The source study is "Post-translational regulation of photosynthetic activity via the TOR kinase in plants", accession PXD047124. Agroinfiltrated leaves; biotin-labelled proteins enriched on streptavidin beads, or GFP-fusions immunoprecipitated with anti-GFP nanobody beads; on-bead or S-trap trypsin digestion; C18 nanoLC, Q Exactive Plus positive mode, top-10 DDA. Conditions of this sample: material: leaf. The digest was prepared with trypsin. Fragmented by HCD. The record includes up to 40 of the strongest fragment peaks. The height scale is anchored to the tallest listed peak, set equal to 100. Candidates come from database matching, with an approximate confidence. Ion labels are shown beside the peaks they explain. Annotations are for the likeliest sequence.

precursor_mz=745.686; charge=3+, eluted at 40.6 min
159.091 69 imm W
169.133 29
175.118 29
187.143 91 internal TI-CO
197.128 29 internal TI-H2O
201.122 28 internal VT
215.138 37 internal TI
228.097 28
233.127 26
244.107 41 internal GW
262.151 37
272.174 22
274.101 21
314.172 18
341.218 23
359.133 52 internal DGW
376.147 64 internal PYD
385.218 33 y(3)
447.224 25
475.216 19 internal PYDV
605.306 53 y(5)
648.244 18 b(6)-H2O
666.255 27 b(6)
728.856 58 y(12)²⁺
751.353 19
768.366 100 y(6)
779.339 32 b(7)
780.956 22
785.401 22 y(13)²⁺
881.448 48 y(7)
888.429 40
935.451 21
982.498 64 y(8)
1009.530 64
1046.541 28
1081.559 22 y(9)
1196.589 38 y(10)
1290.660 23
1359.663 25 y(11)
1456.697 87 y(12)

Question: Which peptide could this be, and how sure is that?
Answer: SGYDGWIPYDVTIYGYHTK
Match probability: 0.99

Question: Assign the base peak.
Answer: m/z: 768.366 | Ion: y(6) | Description: the last 6 residues (YGYHTK), charge 1+

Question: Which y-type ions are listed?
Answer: y3, y5, y6, y7, y8, y9, y10, y11, y12 and y13.

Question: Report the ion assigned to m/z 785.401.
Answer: Ion y(13)²⁺ is the peak at m/z 785.401: the last 13 residues (IPYDVTIYGYHTK), charge 2+.